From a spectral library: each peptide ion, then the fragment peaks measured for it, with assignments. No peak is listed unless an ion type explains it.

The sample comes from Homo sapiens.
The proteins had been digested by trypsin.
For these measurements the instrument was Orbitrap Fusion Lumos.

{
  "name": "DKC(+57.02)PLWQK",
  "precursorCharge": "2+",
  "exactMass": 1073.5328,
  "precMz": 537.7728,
  "mz": [671.387,129.102,831.417,404.159,226.119,814.398,147.112,461.252,244.129,275.170,371.175,159.091,258.144,130.085],
  "I": [1.00,0.91,0.68,0.49,0.38,0.33,0.33,0.30,0.24,0.21,0.18,0.16,0.14,0.09],
  "ann": ["y5","y1-H2O","y6","b3","b2-H2O","y6-NH3","y1","y3","b2","y2","int(C(+57.02)PL)","imm. W","y2-NH3","y1-NH3"]
}
Posterior probability: 99%

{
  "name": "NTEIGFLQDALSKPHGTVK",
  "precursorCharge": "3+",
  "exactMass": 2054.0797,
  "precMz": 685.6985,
  "mz": [216.097,799.437,638.361,1152.634,853.488,855.980,966.569,188.102,327.129,697.391,345.140,1037.608,1280.701,640.850,198.086,920.499,318.181,1263.671,632.334,199.071,242.150,404.250,357.177,620.351,770.921,205.097,177.102,203.102,847.461,300.153,519.309,911.499,231.098,246.182,428.216],
  "I": [1.00,0.87,0.86,0.63,0.60,0.50,0.38,0.36,0.36,0.33,0.30,0.29,0.27,0.26,0.26,0.25,0.24,0.20,0.18,0.17,0.16,0.14,0.14,0.14,0.13,0.13,0.10,0.10,0.10,0.09,0.09,0.09,0.09,0.08,0.08],
  "ann": ["b2","y15++","y6","y11","y8","y16++","y9","a2","b3-H2O","y13++","b3","y10","y12","y12++","b2-H2O","y17++","int(IGF)","y12-NH3","y12-NH3++","b2-NH3","int(LQ)","y4","int(LQD)","y6-H2O","y14++","int(GF)","int(GF-CO)","int(TE-CO)","y16-NH3++","int(EIG)","y10++","y17-H2O++","int(TE)","y2","int(LQDA)"]
}
Posterior probability: 99%

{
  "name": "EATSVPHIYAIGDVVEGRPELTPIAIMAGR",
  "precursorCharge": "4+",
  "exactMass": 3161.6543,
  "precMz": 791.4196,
  "mz": [991.028,855.472,618.338,805.937,828.474,1051.522,1164.618,547.304,434.218,905.011,741.416,183.149,235.119,1336.650,173.091,963.018,1159.090,414.740,1069.532,582.306,892.480,1047.567,731.423,211.144,962.511,1268.711,980.484,1221.162,817.417,1435.728,526.264,1083.091,704.331,201.087,303.177,348.201,284.124,183.077,371.157,175.118,232.138],
  "I": [1.00,1.00,0.96,0.69,0.63,0.55,0.52,0.47,0.45,0.45,0.42,0.38,0.38,0.36,0.35,0.33,0.30,0.29,0.29,0.26,0.23,0.23,0.22,0.22,0.22,0.22,0.21,0.21,0.21,0.17,0.17,0.16,0.16,0.16,0.15,0.13,0.11,0.09,0.09,0.09,0.08],
  "ann": ["y19++","y16++","y6","y15++","y8","b10-H2O","y22++","y5","y4","y17++","y14++","int(PI-CO)","int(PH)","b13-H2O","a2","y18++ 13C","b22-H2O++","y8++","b10","int(PHIYA)","y25+++","y20++","y7","int(PI)","y18++","y12","b9-H2O","y23++","b8-H2O","b14-H2O","b10-H2O++","y21++","b7-H2O","b2","y3","int(PHI)","b3-H2O","b2-H2O","b4-H2O","y1","y2"]
}
Posterior probability: 99%